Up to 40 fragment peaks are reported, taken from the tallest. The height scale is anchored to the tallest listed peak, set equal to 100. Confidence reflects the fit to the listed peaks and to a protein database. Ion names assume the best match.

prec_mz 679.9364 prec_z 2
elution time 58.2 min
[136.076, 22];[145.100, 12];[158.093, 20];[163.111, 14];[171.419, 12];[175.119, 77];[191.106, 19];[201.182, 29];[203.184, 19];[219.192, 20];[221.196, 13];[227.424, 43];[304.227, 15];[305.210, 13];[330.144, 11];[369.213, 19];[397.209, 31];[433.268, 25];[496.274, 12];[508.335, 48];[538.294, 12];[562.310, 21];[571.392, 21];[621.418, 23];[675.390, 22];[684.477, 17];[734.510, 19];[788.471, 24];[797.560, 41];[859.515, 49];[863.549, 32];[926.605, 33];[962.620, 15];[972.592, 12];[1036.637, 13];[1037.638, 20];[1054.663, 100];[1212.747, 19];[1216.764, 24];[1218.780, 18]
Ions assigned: y1 +R 175.119 | y5 571.392 | y6 +L 684.477 | y7 +L 797.560 | y8 +E 926.605 | b1 +(itraq8)-Q 433.268 | b2 +E 562.310 | b3 +L 675.390 | b4 +L 788.471 | b5 +A 859.515 | b6 +L 972.592 | y1-17 158.093 | cleaved tag 305.210
Match: (itraq8)-QELLALLVR (high)
Modified residues: an iTRAQ 8-plex tag on the N-terminus | Mass error: -1.3 ppm | Intensity explained: 37% | Bond coverage: 7 of 8 | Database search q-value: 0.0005 | From protein: Sosondowah ankyrin repeat domain family member C (A0A8C2RR18) | Residues: 299-307 | Taxon: Capra hircus | Order not shown by the fragments: L7-V8

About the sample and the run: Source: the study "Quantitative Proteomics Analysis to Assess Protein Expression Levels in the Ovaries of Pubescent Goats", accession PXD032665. Source organism: Capra hircus. The sample: strain: Anhui white goat; material: ovary; itraq mix: prepubertal and pubertal ovaries. The digest was prepared with trypsin. Run on Q Exactive HF.